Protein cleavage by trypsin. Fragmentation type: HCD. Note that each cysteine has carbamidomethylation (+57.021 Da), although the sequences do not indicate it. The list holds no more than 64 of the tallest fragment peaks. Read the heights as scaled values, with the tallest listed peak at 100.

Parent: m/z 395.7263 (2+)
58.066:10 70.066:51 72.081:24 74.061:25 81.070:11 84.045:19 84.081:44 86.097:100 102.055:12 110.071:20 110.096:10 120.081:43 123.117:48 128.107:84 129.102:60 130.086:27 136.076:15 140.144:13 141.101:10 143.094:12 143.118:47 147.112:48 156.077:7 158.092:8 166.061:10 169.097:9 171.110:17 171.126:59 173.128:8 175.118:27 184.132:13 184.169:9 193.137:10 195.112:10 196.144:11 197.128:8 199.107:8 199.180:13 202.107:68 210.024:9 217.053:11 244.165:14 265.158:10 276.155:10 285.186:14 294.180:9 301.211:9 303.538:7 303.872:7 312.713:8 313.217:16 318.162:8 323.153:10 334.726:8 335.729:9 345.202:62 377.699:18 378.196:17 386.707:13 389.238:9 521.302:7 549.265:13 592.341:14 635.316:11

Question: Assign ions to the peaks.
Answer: immonium L/I 86.097; y6(2+) 345.202; y1-H2O 129.102; immonium P 70.066; y1 147.112; immonium K-NH3 84.081; immonium F 120.081; y1-NH3 130.086; a1 74.061; a2 171.110; y5 592.341; y2 294.180; b2 199.107; y4 521.302

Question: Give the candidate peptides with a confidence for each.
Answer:
1) TPALNFK (99%)

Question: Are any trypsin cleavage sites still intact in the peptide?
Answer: It has none.

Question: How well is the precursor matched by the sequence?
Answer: theoretical_mz=395.7265; error=-0.6 ppm.

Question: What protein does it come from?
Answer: Apolipoprotein B-100 (Apob, E9Q414), residues 1318 to 1324.